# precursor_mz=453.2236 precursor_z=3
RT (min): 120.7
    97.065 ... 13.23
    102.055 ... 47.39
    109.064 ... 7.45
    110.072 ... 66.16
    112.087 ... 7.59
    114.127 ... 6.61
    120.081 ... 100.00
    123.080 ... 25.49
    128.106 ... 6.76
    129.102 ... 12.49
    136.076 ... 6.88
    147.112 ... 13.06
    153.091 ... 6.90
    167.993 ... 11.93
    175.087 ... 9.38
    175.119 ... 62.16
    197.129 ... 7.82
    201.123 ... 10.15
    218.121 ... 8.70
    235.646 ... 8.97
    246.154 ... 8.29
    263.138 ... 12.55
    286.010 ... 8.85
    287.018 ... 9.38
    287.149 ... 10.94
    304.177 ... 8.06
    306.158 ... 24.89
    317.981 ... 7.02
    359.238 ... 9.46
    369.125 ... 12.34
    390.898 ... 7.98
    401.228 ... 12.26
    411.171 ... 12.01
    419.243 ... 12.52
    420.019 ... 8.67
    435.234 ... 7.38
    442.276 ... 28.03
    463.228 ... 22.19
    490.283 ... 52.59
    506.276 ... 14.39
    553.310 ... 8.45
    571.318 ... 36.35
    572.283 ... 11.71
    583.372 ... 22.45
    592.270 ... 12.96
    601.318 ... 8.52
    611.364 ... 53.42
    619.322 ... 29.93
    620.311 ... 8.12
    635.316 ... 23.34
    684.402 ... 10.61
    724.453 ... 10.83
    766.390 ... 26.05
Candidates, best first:
#1 (+26)-LGEHEFEALMR: 0.90
Mods: an acetaldehyde adduct on the N-terminus | Calculated mass: 1356.6496 Da | Precursor mass error: -0.5 ppm | Matched intensity: 48% | Bonds covered: 8 of 10 | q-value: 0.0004 | Precursor neutral mass: 1356.649 Da
Assigned peaks: 102.055 (E immonium); 110.072 (H immonium); 112.087 (R-NH3 immonium); 120.081 (F immonium); 175.119 (y1); 197.129 (b2); 306.158 (y2); 419.243 (y3); 435.234 (a4); 463.228 (b4); 490.283 (y4); 592.270 (b5); 619.322 (y5); 766.390 (y6)

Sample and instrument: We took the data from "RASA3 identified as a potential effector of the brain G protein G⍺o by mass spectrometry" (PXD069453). Sample: Mus musculus. Conditions of this sample: material: whole brain lysate immunoprecipitate; treatment: control IgG IP; extract: gel plug in-gel tryptic digest. Protein cleavage by trypsin. Instrument: Q Exactive Plus.